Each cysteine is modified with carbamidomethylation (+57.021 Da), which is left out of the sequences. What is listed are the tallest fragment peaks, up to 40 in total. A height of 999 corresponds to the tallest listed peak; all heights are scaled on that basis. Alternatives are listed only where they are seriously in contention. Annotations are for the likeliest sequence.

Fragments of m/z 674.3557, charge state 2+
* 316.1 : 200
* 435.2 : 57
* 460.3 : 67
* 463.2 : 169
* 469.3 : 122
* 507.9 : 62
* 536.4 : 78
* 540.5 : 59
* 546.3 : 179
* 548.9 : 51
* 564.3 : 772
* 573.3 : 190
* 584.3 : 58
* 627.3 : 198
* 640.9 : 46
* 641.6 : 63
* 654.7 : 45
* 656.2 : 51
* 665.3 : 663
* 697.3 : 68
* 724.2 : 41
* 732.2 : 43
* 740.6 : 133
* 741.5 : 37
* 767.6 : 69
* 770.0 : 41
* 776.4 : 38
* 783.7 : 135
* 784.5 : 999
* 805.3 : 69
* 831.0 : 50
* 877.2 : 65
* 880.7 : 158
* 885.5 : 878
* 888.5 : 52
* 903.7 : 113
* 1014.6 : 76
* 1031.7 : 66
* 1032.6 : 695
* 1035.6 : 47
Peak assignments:
460.3	y4
573.3	y5 +L
784.5	y7 +PN
885.5	y8 +T
1032.6	y9 +F
316.1	b3 +SDI
463.2	b4 +F
564.3	b5 +T
888.5	b8 +PNL
1035.6	b9 +F
1014.6	y9-H2O
546.3	b5-H2O
435.2	a4
536.4	a5
665.3	precursor-H2O²⁺
Putative IDs:
1) SDIFTPNLFSAK(+8) (confidence 0.99)
Chemical formula: C56[13C]6H94N12[15N]2O19
Explained intensity: 73%
Protein: 65 kDa membrane protein (NWMN_1872, A6QIG2)
Precursor neutral mass: 1346.697 Da

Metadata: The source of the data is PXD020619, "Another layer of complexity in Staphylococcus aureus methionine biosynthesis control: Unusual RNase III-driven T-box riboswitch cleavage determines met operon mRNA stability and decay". Source species: Staphylococcus aureus subsp. aureus str. Newman. Digestion of the proteins employed trypsin. MS/MS fragmentation: CID. Expect fragment mass errors of up to 0.5 m/z.